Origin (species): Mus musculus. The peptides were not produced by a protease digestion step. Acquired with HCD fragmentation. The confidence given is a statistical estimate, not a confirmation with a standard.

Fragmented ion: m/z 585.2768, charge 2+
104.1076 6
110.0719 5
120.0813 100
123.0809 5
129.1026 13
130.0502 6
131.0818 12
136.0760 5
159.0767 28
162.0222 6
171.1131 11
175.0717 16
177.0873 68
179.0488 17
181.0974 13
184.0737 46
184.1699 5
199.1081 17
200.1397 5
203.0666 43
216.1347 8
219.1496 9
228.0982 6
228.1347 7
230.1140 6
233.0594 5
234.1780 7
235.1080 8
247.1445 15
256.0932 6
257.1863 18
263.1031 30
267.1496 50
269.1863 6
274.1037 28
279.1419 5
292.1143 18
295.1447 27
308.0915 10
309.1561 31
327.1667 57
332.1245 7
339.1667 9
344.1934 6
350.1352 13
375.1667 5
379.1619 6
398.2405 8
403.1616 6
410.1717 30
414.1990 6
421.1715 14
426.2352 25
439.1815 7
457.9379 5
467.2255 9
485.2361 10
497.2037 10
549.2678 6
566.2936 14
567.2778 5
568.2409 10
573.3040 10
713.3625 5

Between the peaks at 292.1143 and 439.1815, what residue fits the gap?
Gap of 147.0672 observed, consistent with residue mass 147.0684 for phenylalanine (F).

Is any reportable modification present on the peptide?
No reportable modification.

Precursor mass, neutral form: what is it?
The calculation (m/z − 1.00728) × 2 returns 1168.539 Da.

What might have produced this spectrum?
ASPTQVFFDSA
Certainty: 99%

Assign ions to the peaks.
immonium F 120.0813
a2 131.0818
b2 159.0767
y2 177.0873
a3 228.1347
y3-H2O 274.1037
y3 292.1143
internal PTQ-H2O 309.1561
internal PTQ 327.1667
internal FDS-H2O 332.1245
b4-H2O 339.1667
internal FDS 350.1352
internal FFD 410.1717
internal SPTQ 414.1990
y4-H2O 421.1715
internal PTQV 426.2352
y4 439.1815
b5-H2O 467.2255
b5 485.2361
internal FFDS 497.2037
b6-H2O 566.2936
b6-NH3 567.2778
y5-H2O 568.2409
internal PTQVF 573.3040
b7-H2O 713.3625

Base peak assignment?
m/z 120.0813 is immonium F: the immonium ion of phenylalanine.